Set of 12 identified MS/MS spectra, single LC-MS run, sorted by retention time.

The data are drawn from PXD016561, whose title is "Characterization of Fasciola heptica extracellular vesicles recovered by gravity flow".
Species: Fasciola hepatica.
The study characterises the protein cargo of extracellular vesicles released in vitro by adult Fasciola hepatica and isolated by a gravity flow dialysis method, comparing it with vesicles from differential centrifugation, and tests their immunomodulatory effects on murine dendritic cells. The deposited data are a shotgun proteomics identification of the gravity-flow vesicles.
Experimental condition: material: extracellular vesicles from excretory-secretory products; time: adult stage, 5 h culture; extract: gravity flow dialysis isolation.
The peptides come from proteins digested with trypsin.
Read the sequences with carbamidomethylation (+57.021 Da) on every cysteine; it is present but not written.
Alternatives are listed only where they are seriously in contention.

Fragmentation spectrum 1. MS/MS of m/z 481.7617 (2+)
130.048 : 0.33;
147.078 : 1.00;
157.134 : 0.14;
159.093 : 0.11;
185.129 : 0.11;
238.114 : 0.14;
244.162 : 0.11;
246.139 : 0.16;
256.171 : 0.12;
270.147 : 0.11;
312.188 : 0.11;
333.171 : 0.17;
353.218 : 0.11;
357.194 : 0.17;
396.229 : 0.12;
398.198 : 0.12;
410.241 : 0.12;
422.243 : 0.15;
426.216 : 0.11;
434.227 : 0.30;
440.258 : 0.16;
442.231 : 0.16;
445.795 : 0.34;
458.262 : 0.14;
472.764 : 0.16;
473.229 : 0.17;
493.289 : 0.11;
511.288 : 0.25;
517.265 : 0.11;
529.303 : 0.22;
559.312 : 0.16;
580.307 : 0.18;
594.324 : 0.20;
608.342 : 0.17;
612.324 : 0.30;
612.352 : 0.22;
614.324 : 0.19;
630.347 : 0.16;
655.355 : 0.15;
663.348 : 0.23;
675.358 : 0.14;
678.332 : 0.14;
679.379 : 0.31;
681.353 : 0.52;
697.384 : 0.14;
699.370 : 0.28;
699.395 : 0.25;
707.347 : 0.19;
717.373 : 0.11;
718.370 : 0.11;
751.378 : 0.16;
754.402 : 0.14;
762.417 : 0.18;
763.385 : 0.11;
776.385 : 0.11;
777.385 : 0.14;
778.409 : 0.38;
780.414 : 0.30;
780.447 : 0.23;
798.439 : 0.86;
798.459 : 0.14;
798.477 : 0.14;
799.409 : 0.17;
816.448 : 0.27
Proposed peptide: LAATTATSVQ
Probability correct: 0.99
PTMs: none; Calculated monoisotopic mass: 961.5080 Da; Precursor error: +0.9 ppm; Explained intensity: 42%; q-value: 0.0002; From protein: Eukaryotic translation initiation factor 4H (D915_010376, A0A4E0QWV1); Residues whose order the peaks leave open: L1-A2
Assignments: {"130.048": "y1-NH3", "147.078": "y1", "157.134": "a2", "185.129": "b2", "333.171": "y3", "434.227": "y4", "440.258": "b5-H2O", "458.262": "b5", "472.764": "precursor-H2O^2", "511.288": "b6-H2O", "529.303": "b6", "612.324": "b7-H2O", "630.347": "b7", "699.370": "b8-H2O", "707.347": "y7", "717.373": "b8", "778.409": "y8", "798.439": "b9-H2O", "816.448": "b9"}

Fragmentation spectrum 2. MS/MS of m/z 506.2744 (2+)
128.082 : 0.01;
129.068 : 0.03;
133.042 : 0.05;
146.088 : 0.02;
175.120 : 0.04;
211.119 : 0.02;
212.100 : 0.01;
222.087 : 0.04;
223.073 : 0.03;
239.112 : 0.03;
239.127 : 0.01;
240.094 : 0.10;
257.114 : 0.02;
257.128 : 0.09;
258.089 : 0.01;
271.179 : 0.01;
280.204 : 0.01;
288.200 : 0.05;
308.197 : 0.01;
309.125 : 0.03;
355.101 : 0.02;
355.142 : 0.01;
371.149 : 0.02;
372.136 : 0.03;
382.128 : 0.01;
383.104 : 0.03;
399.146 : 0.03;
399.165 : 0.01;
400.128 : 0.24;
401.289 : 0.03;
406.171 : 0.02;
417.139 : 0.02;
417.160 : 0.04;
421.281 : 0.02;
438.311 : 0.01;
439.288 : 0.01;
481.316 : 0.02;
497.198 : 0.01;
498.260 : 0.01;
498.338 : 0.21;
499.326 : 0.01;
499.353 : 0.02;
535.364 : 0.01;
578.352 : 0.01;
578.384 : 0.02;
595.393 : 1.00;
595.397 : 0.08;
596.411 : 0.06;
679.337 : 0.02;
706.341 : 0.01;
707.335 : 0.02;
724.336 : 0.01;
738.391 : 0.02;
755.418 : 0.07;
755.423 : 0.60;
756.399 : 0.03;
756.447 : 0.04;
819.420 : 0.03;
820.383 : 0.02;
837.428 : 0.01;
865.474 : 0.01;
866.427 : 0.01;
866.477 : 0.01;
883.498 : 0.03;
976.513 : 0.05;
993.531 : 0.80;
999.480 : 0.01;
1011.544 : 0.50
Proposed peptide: QQCPPLLR
Probability correct: 0.99
PTMs: only the fixed ones; Calculated monoisotopic mass: 1010.5331 Da; Precursor error: +1.1 ppm; Explained intensity: 65%; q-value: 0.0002; From protein: Uncharacterized protein (D915_003440, A0A4E0R8S3); Residues whose order the peaks leave open: none
Assignments: {"133.042": "Imm-C(cam)", "175.120": "y1", "239.112": "b2-H2O", "240.094": "b2-NH3", "257.128": "b2", "258.089": "CP internal", "271.179": "y2-NH3", "288.200": "y2", "308.197": "PPL internal", "355.142": "CPP internal", "399.146": "b3-H2O", "400.128": "b3-NH3", "401.289": "y3", "417.160": "b3", "421.281": "PPLL internal", "481.316": "y4-NH3", "498.338": "y4", "595.393": "y5", "706.341": "b6-H2O", "724.336": "b6", "738.391": "y6-NH3", "755.423": "y6", "819.420": "b7-H2O", "837.428": "b7", "883.498": "y7", "1011.544": "precursor"}

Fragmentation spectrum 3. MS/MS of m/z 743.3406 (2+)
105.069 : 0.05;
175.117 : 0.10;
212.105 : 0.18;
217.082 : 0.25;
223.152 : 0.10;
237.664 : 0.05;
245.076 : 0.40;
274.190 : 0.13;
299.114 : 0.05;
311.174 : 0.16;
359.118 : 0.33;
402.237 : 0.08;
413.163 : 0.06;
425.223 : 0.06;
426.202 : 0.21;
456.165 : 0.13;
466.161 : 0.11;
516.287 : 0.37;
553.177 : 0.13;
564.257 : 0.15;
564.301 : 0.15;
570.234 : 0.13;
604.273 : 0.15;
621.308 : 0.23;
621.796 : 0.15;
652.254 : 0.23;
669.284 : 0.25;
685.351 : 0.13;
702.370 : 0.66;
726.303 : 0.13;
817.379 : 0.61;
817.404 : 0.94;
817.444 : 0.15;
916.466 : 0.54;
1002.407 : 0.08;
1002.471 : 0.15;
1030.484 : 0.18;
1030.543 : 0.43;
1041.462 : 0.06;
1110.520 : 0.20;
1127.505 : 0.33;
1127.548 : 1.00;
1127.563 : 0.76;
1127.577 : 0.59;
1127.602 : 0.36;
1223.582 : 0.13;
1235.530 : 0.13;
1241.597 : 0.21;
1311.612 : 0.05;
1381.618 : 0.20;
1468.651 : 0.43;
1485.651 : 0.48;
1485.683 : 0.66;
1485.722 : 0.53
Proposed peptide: DENPNVDWNQVR
Probability correct: 0.99
PTMs: none; Calculated monoisotopic mass: 1484.6644 Da; Precursor error: +1.5 ppm; Explained intensity: 43%; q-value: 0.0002; From protein: Annexin (D915_003086, A0A4E0S0Z4); Residues whose order the peaks leave open: D1-E2, N9-Q10
Assignments: {"175.117": "y1", "217.082": "a2", "245.076": "b2", "274.190": "y2", "359.118": "b3", "426.202": "PNVD internal", "456.165": "b4", "516.287": "y4", "621.308": "y10^2", "652.254": "b6-NH3", "669.284": "b6", "685.351": "y5-NH3", "702.370": "y5", "817.404": "y6", "916.466": "y7", "1110.520": "y9-NH3", "1127.563": "y9", "1223.582": "y10-H2O", "1241.597": "y10"}

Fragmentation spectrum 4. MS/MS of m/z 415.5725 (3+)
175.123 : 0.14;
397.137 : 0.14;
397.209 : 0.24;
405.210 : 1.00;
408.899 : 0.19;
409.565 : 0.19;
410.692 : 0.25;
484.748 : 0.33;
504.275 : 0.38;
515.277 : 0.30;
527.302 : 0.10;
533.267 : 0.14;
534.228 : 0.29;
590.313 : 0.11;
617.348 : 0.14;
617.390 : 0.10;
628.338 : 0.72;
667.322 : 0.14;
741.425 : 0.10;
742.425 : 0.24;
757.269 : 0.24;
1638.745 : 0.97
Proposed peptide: THYILLVTER
Probability correct: 0.90
PTMs: none; Calculated monoisotopic mass: 1243.6925 Da; Precursor error: +2.6 ppm; Explained intensity: 37%; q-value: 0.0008; From protein: Active breakpoint cluster region protein (D915_001894, A0A4E0RYJ0); Residues whose order the peaks leave open: T1-L5, T8-R10
Assignments: {"405.210": "y3", "409.565": "precursor-H2O^3", "504.275": "y4", "628.338": "b5", "741.425": "b6"}

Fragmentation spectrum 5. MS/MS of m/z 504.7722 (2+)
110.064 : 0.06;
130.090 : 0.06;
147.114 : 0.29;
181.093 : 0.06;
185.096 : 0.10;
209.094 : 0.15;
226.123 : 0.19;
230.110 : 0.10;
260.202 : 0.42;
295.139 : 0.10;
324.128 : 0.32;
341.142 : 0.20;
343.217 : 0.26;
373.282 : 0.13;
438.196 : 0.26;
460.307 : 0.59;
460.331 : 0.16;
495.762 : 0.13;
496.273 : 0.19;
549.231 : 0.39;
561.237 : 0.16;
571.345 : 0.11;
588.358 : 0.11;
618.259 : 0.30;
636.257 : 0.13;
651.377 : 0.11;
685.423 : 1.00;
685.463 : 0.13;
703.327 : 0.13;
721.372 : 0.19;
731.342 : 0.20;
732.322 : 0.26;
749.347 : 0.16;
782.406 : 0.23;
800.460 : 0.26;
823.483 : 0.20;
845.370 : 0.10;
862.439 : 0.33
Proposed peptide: (pyro)-QPDPQSILK
Probability correct: 0.99
PTMs: cyclisation to pyroglutamate on the N-terminus; Calculated monoisotopic mass: 1007.5288 Da; Precursor error: +1.1 ppm; Explained intensity: 62%; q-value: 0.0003; From protein: Voltage-dependent L-type calcium channel subunit alpha (D915_003837, A0A4E0S237); Residues whose order the peaks leave open: Q1-P2, P4-Q5
Assignments: {"147.114": "y1", "209.094": "b2", "260.202": "y2", "343.217": "y6^2", "373.282": "y3", "460.307": "y4", "495.762": "precursor-H2O^2", "549.231": "b5", "571.345": "y5-NH3", "618.259": "b6-H2O", "636.257": "b6", "685.423": "y6", "731.342": "b7-H2O", "732.322": "b7-NH3", "749.347": "b7", "800.460": "y7", "862.439": "b8"}

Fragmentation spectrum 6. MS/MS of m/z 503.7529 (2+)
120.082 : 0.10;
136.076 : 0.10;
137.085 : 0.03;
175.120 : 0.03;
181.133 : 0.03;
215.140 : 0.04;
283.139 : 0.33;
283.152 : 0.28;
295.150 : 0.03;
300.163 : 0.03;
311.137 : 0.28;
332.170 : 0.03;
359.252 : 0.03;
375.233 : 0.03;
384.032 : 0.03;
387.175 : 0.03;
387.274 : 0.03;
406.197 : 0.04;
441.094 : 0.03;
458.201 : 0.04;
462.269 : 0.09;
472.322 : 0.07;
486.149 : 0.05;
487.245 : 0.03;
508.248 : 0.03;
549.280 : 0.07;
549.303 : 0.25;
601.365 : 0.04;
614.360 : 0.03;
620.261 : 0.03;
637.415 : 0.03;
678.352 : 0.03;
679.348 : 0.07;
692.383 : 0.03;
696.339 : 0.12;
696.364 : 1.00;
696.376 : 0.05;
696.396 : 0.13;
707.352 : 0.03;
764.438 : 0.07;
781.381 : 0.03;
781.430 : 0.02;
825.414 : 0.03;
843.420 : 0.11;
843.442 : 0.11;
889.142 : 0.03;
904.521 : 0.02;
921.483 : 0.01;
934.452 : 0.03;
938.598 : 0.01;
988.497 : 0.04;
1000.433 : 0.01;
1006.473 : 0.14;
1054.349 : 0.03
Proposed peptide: YFFSSLSR
Probability correct: 0.99
PTMs: none; Calculated monoisotopic mass: 1005.4920 Da; Precursor error: -0.7 ppm; Explained intensity: 56%; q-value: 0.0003; From protein: High-affinity cationic amino acid transporter 1 (D915_000114, A0A4E0RM16); Residues whose order the peaks leave open: L6-S7
Assignments: {"120.082": "Imm-F", "136.076": "Imm-Y", "175.120": "y1", "283.139": "a2", "311.137": "b2", "375.233": "y3", "458.201": "b3", "462.269": "y4", "549.303": "y5", "678.352": "y6-H2O", "679.348": "y6-NH3", "696.364": "y6", "825.414": "y7-H2O", "843.442": "y7"}

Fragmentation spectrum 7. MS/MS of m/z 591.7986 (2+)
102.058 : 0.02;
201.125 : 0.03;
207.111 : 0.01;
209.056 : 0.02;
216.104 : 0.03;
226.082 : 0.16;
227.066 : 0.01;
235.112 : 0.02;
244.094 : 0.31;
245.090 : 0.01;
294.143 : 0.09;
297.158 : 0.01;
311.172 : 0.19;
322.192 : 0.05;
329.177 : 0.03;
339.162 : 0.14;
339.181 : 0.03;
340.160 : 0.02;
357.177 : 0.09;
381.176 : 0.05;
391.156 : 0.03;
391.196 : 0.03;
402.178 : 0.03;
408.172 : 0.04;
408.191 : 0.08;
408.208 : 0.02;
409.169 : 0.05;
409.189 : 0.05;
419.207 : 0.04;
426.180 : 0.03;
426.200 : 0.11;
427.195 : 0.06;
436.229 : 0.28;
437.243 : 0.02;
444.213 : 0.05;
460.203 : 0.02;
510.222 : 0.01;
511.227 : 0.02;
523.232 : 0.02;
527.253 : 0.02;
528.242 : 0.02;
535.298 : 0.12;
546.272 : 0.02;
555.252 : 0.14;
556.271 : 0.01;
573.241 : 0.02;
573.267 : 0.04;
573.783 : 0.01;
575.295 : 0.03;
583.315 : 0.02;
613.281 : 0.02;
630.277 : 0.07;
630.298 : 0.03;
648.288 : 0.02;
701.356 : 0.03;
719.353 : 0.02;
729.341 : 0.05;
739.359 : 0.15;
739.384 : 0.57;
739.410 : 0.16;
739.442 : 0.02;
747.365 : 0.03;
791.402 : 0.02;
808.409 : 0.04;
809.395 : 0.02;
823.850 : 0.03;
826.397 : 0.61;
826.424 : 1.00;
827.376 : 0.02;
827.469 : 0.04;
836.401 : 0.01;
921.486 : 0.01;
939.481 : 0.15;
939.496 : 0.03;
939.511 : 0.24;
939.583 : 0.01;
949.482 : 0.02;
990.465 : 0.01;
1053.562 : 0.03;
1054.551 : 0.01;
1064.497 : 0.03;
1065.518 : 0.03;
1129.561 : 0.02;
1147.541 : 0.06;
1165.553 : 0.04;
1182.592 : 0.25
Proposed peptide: ENISFGVNFR
Probability correct: 0.99
PTMs: none; Calculated monoisotopic mass: 1181.5829 Da; Precursor error: -0.2 ppm; Explained intensity: 57%; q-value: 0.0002; From protein: ATP binding cassette subfamily B MDR TAP (D915_007681, A0A4E0R4E4); Residues whose order the peaks leave open: F5-G6, F9-R10
Assignments: {"201.125": "IS internal", "226.082": "b2-H2O", "227.066": "b2-NH3", "244.094": "b2", "322.192": "y2", "329.177": "a3", "339.162": "b3-H2O", "357.177": "b3", "391.196": "SFGV internal", "419.207": "y3-NH3", "426.200": "b4-H2O", "436.229": "y3", "444.213": "b4", "535.298": "y4", "573.267": "b5-H2O", "575.295": "y5-NH3", "630.298": "b6-H2O", "648.288": "b6", "739.384": "y6", "747.365": "b7", "808.409": "y7-H2O", "809.395": "y7-NH3", "826.424": "y7", "921.486": "y8-H2O", "939.511": "y8", "990.465": "b9-H2O", "1053.562": "y9", "1182.592": "precursor"}

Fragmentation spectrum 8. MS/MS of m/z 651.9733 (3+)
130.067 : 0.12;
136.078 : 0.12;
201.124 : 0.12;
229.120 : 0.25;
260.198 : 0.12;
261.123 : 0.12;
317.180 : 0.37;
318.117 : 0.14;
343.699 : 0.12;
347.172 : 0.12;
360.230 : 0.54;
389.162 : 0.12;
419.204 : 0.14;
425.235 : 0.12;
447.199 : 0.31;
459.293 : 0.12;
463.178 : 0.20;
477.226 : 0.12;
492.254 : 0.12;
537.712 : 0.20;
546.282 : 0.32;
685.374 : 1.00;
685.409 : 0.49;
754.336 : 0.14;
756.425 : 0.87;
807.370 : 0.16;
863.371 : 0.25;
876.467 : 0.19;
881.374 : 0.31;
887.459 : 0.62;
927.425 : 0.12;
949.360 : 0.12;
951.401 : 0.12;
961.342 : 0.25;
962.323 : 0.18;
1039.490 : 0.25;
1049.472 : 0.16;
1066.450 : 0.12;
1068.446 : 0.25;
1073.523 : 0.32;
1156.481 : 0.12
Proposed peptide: DTM(ox)VGTPYWMAPEVVNK
Probability correct: 0.90
PTMs: oxidation on M3; Calculated monoisotopic mass: 1952.9012 Da; Precursor error: -1.6 ppm; Explained intensity: 47%; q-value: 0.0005; From protein: non-specific serine/threonine protein kinase (D915_006992, A0A4E0R5J1); Residues whose order the peaks leave open: D1-V4, G5-Y8, P12-E13, V15-K17
Assignments: {"136.078": "Imm-Y", "201.124": "EV-CO internal", "229.120": "EV internal", "261.123": "PY internal", "360.230": "y3", "389.162": "WMA internal", "459.293": "y4", "463.178": "b4", "685.374": "y6", "756.425": "y7", "863.371": "b8-H2O", "881.374": "b8", "887.459": "y8"}

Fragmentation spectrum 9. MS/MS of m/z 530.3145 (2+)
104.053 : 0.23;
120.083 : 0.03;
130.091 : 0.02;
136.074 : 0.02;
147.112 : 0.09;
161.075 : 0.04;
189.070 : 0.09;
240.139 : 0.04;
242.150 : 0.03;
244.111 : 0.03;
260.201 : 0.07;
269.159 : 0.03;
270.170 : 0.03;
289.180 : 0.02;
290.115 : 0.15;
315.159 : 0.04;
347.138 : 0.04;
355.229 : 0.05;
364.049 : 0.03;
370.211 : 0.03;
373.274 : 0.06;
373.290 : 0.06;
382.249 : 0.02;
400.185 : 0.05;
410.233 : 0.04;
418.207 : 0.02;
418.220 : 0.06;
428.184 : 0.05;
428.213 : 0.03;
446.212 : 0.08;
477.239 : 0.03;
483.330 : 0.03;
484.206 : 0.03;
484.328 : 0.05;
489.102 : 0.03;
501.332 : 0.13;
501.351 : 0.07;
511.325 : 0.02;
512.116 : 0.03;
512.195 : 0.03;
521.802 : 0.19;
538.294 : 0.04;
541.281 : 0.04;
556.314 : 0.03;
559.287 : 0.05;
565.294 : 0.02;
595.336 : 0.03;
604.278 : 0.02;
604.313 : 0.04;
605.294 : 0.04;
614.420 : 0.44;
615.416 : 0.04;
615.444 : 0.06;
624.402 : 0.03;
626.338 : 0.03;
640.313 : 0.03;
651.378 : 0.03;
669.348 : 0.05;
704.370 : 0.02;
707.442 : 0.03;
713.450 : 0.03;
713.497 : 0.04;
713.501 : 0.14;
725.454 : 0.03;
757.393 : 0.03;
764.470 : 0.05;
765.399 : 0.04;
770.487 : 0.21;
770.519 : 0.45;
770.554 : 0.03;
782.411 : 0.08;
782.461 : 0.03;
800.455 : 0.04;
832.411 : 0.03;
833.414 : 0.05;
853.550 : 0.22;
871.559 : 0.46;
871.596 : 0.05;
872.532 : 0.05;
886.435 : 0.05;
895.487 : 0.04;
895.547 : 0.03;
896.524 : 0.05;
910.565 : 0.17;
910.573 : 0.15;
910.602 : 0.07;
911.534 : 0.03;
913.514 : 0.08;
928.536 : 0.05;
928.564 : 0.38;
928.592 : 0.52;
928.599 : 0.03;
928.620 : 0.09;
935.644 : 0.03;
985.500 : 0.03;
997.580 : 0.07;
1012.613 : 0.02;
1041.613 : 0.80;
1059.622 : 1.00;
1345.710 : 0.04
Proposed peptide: MGTGVLQLLK
Probability correct: 0.99
PTMs: none; Calculated monoisotopic mass: 1058.6158 Da; Precursor error: -1.3 ppm; Explained intensity: 53%; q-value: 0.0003; From protein: phosphoenolpyruvate carboxykinase (GTP) (D915_000563, A0A4E0RNQ1); Residues whose order the peaks leave open: none
Assignments: {"104.053": "Imm-M", "147.112": "y1", "161.075": "a2", "189.070": "b2", "242.150": "LQ internal", "260.201": "y2", "290.115": "b3", "347.138": "b4", "373.274": "y3", "446.212": "b5", "483.330": "y4-H2O", "501.332": "y4", "521.802": "precursor-NH3^2", "541.281": "b6-H2O", "559.287": "b6", "614.420": "y5", "669.348": "b7-H2O", "713.497": "y6", "770.519": "y7", "782.411": "b8-H2O", "853.550": "y8-H2O", "871.559": "y8", "910.573": "y9-H2O", "913.514": "b9", "928.592": "y9", "1059.622": "precursor"}

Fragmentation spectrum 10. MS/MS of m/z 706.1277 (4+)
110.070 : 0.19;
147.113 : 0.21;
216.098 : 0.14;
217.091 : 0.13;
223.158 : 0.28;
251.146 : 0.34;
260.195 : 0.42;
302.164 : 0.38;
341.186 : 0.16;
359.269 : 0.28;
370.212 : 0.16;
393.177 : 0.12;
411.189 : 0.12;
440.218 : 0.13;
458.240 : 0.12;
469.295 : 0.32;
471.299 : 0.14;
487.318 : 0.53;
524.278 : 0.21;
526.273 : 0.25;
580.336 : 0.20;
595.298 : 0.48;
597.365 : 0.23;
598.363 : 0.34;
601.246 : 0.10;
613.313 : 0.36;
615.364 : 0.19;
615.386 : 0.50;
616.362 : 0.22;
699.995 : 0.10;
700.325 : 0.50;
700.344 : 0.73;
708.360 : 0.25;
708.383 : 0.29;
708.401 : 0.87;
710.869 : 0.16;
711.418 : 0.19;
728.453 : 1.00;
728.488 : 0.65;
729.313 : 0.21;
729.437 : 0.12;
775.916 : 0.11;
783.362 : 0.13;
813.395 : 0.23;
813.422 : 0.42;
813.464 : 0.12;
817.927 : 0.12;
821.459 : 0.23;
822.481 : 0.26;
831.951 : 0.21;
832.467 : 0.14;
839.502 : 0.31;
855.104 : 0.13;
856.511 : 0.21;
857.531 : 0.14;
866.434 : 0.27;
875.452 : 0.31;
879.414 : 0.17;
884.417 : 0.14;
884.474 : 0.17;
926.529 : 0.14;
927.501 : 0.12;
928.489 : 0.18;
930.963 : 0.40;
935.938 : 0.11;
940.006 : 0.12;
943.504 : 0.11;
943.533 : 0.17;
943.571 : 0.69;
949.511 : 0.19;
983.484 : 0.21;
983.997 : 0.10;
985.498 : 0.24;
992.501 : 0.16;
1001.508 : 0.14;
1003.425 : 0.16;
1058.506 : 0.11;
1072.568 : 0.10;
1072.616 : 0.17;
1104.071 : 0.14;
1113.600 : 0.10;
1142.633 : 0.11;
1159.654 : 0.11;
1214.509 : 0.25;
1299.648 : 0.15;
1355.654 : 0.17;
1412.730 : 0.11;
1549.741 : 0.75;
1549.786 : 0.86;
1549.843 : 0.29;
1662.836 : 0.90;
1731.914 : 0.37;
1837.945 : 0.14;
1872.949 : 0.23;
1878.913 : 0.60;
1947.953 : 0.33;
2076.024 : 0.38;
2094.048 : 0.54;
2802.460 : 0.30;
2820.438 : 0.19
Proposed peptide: HLCIALLQAERDELSESQLQQVLK
Probability correct: 0.99
PTMs: only the fixed ones; Calculated monoisotopic mass: 2820.4804 Da; Precursor error: +0.5 ppm; Explained intensity: 51%; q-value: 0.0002; From protein: Annexin (D915_000997, A0A4E0S3V8); Residues whose order the peaks leave open: H1-L2, I4-A5, A9-D12
Assignments: {"110.070": "Imm-H", "147.113": "y1", "216.098": "SQ internal", "223.158": "a2", "251.146": "b2", "260.195": "y2", "359.269": "y3", "393.177": "b3-H2O", "411.189": "b3", "458.240": "LCIA internal", "487.318": "y4", "595.298": "b5", "598.363": "y5-NH3", "615.386": "y5", "708.383": "b6", "710.869": "b12^2", "728.453": "y6", "821.459": "b7", "831.951": "b14^2", "839.502": "y7-NH3", "856.511": "y7", "866.434": "b15-H2O^2", "875.452": "b15^2", "926.529": "y8-NH3", "928.489": "y16-NH3^2", "930.963": "b16-H2O^2", "943.571": "y8", "949.511": "b8", "983.484": "b17^2", "992.501": "y17-NH3^2", "1072.616": "y9", "1104.071": "b19^2", "1159.654": "y10", "1549.786": "b13", "1662.836": "b14", "1731.914": "b15-H2O", "1872.949": "y16", "1878.913": "b16", "1947.953": "b17-H2O", "2076.024": "b18-H2O", "2094.048": "b18"}

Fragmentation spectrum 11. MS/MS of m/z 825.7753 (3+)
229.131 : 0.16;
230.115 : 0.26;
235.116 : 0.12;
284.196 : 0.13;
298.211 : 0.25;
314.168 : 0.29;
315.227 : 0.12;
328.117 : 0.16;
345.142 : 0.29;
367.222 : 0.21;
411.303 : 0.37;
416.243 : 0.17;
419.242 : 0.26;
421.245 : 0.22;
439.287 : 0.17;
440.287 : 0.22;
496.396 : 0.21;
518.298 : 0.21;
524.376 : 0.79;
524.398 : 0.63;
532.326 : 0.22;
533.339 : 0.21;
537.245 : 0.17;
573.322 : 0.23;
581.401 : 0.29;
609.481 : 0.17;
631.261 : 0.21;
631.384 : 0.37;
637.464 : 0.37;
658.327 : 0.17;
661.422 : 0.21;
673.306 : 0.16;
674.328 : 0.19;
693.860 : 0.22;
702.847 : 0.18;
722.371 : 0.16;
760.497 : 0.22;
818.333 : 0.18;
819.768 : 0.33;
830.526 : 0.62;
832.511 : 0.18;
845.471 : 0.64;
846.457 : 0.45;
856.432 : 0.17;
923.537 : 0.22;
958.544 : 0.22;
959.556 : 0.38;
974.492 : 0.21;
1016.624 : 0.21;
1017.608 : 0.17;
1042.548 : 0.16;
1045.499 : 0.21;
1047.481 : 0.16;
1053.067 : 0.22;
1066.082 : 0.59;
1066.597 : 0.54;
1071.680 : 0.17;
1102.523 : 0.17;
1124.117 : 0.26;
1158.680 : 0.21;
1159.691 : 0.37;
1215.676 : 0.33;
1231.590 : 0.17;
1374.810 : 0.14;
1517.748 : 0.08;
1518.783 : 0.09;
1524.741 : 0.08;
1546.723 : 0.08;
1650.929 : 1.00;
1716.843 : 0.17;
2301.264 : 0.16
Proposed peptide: TQDPPINHDLSVSLLDVLNGTVK
Probability correct: 0.90
PTMs: none; Calculated monoisotopic mass: 2474.3017 Da; Precursor error: +1.0 ppm; Explained intensity: 23%; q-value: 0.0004; From protein: DnaJ subfamily B member 4 (D915_010777, A0A4E0QTM3); Residues whose order the peaks leave open: T1-Q2, P4-V12, D16-V17, N19-K23
Assignments: {"230.115": "b2", "328.117": "b3-NH3", "345.142": "b3", "518.298": "y5", "631.384": "y6", "674.328": "PPINHD internal", "702.847": "b13^2", "819.768": "precursor-H2O^3", "845.471": "y8", "846.457": "y16-H2O^2", "958.544": "y9", "1066.082": "y20^2", "1158.680": "y11", "1517.748": "b14"}
Likely co-fragmented peptide: ESEFHSTVLAELDSVAVKLPFR, charge 3, m/z 825.44; its peaks: y3 419.242, y4 532.326, b7 818.333, y7 830.526, y9 1016.624

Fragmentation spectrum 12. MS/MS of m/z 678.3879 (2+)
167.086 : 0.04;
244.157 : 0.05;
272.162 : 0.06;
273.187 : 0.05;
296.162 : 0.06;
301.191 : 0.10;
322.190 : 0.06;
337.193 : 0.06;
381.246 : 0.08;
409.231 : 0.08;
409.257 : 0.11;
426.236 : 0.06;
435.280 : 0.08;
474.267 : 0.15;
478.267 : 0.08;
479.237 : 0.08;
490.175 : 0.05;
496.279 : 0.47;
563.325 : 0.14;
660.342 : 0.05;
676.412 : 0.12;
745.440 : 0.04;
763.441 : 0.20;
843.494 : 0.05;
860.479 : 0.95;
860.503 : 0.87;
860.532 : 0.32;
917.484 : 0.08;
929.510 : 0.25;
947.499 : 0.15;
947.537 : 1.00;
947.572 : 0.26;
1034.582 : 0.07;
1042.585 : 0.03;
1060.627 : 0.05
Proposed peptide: (pyro)-QIALSPSLQIFR
Probability correct: 0.99
PTMs: cyclisation to pyroglutamate on the N-terminus; Calculated monoisotopic mass: 1354.7609 Da; Precursor error: +0.3 ppm; Explained intensity: 58%; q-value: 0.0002; From protein: Synaptotagmin 4 (D915_004300, A0A4E0RUZ6); Residues whose order the peaks leave open: Q1-A3, Q9-I10, F11-R12
Assignments: {"272.162": "ALS internal", "296.162": "b3", "322.190": "y2", "426.236": "PSLQ internal", "474.267": "y8^2", "478.267": "b5-H2O", "496.279": "b5", "563.325": "y4", "676.412": "y5", "745.440": "y6-H2O", "763.441": "y6", "860.503": "y7", "929.510": "y8-H2O", "947.537": "y8", "1034.582": "b10", "1042.585": "y9-H2O", "1060.627": "y9"}